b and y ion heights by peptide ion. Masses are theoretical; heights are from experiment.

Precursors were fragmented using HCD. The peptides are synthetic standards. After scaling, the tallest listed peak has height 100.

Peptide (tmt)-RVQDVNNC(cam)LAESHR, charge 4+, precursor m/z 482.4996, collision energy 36
156.59	2	y2^2
175.12	28	y1
200.11	3	y3^2
264.63	1	y4^2
300.15	4	y5^2
307.20	4	b3^2
312.18	6	y2
364.72	52	b4^2
386.27	1	b1
399.21	34	y3
414.25	31	b5^2
471.27	86	b6^2
528.29	88	b7^2
599.29	100	y5
608.31	34	b8^2
664.85	4	b9^2
700.37	2	b10^2
712.37	20	y6
728.43	4	b4
827.49	2	b5
872.40	2	y7
941.54	5	b6
1055.58	4	b7

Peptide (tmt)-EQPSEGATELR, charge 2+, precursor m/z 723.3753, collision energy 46
175.12	94	y1
288.20	81	y2
359.21	100	b1
417.25	6	y3
487.27	79	b2
518.29	5	y4
584.32	6	b3
589.33	4	y5
646.35	30	y6
671.36	13	b4
775.39	5	y7
800.40	17	b5
857.42	30	b6
862.43	7	y8
928.46	12	b7
959.48	24	y9
1029.51	4	b8
1087.54	6	y10
1158.55	2	b9

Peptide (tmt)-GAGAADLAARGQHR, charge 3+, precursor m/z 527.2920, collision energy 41
175.12	66	y1
287.19	7	b1
312.18	6	y2
327.18	2	y5^2
358.23	6	b2
362.70	3	y6^2
398.22	2	y7^2
415.25	10	b3
440.24	2	y3
454.76	89	y8^2
486.29	30	b4
497.26	22	y4
512.28	3	y9^2
542.31	5	b10^2
557.32	17	b5
570.82	5	b11^2
611.82	4	y12^2
634.85	23	b12^2
647.34	6	y13^2
672.35	100	b6
703.38	22	b13^2
785.44	7	b7
856.47	4	b8

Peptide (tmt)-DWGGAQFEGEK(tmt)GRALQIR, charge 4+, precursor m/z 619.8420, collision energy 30
175.12	50	y1
390.93	50	y8^3
452.95	100	y10^3
645.32	50	b4
711.39	50	y17^3

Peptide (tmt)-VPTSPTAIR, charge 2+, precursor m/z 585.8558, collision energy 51
175.12	100	y1
288.20	10	y2
329.24	87	b1
359.24	9	y3
426.29	3	b2
460.29	3	y4
557.34	14	y5
614.37	32	b4
644.37	9	y6
745.42	6	y7
812.47	4	b6
842.47	15	y8

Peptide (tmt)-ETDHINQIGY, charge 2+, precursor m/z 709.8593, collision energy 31
182.08	1	y1
239.10	2	y2
352.19	1	y3
413.22	13	b5^2
470.24	59	b6^2
534.27	100	b7^2
575.29	21	b3
590.81	14	b8^2
619.32	8	b9^2
712.35	39	b4
825.43	16	b5
939.47	9	b6
1067.53	3	b7

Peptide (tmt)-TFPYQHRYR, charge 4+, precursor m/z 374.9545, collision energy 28
175.12	16	y1
247.65	1	y3^2
316.17	5	y4^2
331.22	56	b1
338.18	4	y2
340.51	28	y7^3
380.20	22	y5^2
461.74	74	y6^2
478.29	41	b2
510.26	100	y7^2

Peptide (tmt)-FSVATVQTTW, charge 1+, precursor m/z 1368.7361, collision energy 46
205.10	3	y1
306.14	1	y2
377.24	61	b1
464.27	100	b2
563.34	44	b3
634.38	34	b4
735.42	8	b5